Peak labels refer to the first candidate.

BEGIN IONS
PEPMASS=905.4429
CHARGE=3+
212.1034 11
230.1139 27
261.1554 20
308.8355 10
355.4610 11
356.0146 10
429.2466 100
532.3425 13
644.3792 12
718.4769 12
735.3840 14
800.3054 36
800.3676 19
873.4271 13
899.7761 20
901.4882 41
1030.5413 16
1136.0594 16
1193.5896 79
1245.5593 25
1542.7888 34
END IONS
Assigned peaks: b(3)-H2O 212.1034, b(3) 230.1139, y(2) 261.1554, y(4) 429.2466, y(6) 644.3792, b(9) 873.4271, y(8) 901.4882, y(9) 1030.5413, y(10) 1193.5896, b(12) 1245.5593
Top hit: AGTVDTKAEQEDKFYEWASKPANK selected as M+1
Est. probability: 90%
PTMs: none; Molecular formula: C120H181N31O41; Monoisotopic mass: 2712.3031 Da; Explained intensity: 64%; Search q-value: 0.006; Protein match: Dipeptidyl-peptidase (SAMN05444388_103407, A0A1M5LBB3); Taxon: Flavobacterium johnsoniae

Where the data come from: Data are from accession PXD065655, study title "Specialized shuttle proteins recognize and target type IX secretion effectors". Organism(s): Flavobacterium johnsoniae. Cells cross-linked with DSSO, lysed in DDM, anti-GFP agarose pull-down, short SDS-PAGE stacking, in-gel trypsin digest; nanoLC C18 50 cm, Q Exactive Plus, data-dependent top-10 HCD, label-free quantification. Experimental condition: strain: CJ1827 (streptomycin-resistant derivative of ATCC 17061); material: cell lysate; medium: Casitone Yeast Extract (CYE); extract: anti-GFP co-immunoprecipitation after DSSO cross-linking. Proteolysis: trypsin. The instrument was Q Exactive Plus. Fragment m/z values are singly charged equivalents where a charge could be assigned, and as recorded otherwise.